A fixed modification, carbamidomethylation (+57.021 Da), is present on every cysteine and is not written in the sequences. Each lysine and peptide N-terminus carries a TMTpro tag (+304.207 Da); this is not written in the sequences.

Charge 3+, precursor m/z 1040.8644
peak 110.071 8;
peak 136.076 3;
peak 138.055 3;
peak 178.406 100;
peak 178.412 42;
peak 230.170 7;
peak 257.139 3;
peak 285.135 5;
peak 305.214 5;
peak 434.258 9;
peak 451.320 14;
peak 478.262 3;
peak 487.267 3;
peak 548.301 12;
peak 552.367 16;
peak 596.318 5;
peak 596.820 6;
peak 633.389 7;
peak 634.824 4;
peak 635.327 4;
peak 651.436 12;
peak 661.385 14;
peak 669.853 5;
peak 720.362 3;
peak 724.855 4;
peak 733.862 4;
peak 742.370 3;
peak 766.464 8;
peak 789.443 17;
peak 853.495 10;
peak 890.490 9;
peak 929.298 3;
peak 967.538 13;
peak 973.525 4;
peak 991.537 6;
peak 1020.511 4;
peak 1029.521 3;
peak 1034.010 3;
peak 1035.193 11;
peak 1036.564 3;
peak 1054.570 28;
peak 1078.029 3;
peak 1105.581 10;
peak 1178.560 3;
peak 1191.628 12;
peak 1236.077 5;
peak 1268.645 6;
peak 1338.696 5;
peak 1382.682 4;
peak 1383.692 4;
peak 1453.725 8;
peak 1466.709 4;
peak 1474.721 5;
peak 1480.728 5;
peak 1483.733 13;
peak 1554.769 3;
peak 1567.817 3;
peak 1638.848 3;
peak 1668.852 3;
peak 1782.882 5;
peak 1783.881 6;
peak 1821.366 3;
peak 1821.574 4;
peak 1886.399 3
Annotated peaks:
451.320 y1 +K
552.367 y2 +T
651.436 y3 +V
766.464 y4 +D
853.495 y5 +S
967.538 y6 +N
1054.570 y7 +S
1191.628 y8 +H
596.318 y8²⁺
1338.696 y9 +F
669.853 y9²⁺
1453.725 y10 +D
434.258 b1 +E
548.301 b2 +N
661.385 b3 +I
789.443 b4 +Q
890.490 b5 +T
991.537 b6 +T
1105.581 b7 +N
1268.645 b8 +Y
1382.682 b9 +N
1483.733 b10 +T
1554.769 b11 +A
1782.882 b13 +LD
1034.010 b15²⁺ +FH
1036.564 y7-H2O
973.525 b6-H2O
1466.709 b10-NH3
633.389 a3
1035.193 p-NH3³⁺
257.139 internal FH-CO
285.135 internal FH
110.071 imm. H
136.076 imm. Y
305.214 intact tag
596.820 y8²⁺ M+1
1383.692 b9 M+1
1783.881 b13 M+1
Potential peptides:
1. ENIQTTNYNTALDFHSNSDVTK - very strong
Elemental formula: C122[13C]14H212N32[15N]4O47 | Calculated mass: 3119.5657 Da | Backbone bonds with an ion: 21 of 21 | Organism: Homo sapiens | Measured neutral mass: 3119.571 Da | Residues whose order the peaks leave open: none

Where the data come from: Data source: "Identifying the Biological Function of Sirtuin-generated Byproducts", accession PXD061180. Taxonomy: Homo sapiens. Conditions of this sample: strain: HCT116; material: cell lysate; extract: soluble fraction after 48-58 °C heat gradient; multiplexed treatments: water control, O-acetyl-ADP-ribose, ADP-ribose, nicotinamide, NAD, AMP (1 mM each). Protein cleavage by trypsin. Spectra from Orbitrap Fusion Lumos, fragmentation method HCD.